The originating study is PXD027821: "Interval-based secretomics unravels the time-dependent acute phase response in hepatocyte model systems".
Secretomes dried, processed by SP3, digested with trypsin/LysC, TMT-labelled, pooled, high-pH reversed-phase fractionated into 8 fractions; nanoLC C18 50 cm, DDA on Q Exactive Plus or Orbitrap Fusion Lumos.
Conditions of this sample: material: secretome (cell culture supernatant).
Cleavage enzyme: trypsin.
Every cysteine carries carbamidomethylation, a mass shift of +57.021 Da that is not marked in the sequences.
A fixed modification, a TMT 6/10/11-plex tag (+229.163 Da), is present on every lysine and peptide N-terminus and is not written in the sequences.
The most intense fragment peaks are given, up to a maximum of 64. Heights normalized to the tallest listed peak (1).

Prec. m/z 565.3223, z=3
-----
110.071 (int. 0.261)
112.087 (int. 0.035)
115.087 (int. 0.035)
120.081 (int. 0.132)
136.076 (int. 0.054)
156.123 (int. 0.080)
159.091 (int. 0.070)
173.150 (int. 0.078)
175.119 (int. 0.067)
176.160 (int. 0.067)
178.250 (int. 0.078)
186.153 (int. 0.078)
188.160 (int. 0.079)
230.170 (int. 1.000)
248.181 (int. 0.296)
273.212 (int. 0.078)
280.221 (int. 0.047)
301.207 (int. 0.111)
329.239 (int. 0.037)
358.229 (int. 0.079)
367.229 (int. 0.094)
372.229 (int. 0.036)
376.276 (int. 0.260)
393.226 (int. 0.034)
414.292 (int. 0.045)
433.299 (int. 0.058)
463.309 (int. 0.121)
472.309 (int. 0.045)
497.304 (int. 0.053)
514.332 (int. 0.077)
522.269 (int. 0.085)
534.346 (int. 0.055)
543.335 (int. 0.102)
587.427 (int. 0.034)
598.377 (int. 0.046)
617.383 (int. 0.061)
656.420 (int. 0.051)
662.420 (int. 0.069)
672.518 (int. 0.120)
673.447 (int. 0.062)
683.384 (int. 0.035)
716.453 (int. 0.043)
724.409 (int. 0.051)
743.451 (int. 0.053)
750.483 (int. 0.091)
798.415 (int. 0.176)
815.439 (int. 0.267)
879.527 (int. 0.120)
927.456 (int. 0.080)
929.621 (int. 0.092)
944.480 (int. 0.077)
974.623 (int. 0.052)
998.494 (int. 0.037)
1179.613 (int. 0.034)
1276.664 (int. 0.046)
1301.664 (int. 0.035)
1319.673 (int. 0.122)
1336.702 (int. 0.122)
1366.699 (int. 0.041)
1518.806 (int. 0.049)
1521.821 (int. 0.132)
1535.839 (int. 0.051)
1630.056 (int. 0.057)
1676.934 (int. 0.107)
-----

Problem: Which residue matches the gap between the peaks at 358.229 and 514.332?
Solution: Gap of 156.103 observed, consistent with residue mass 156.101 for arginine (R).

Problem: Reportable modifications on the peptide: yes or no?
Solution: No.

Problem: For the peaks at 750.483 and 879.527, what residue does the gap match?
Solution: A difference of 129.044 is observed; it matches glutamate (E), residue mass 129.043.

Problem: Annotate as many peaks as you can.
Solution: immonium R-NH3 at 112.087 | immonium F at 120.081 | immonium W at 159.091 | tag ion at 230.170 | b1 at 358.229 | y4-NH3 2+ at 367.229 | y1 at 376.276 | b2-NH3 at 497.304 | b2 at 514.332 | y3-NH3 at 662.420 | b3-NH3 at 683.384 | y4 at 750.483 | b4-NH3 at 798.415 | b4 at 815.439 | y5 at 879.527 | b5-NH3 at 927.456 | b5 at 944.480 | b6-NH3 at 998.494 | b8-NH3 at 1301.664

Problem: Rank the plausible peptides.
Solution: {"QRWDEAFRK": "99%"}

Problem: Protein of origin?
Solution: DNA repair nuclease/redox regulator APEX1 (APEX1, P27695), residues 186 to 194.

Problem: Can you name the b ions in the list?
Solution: b1, b2, b4 and b5.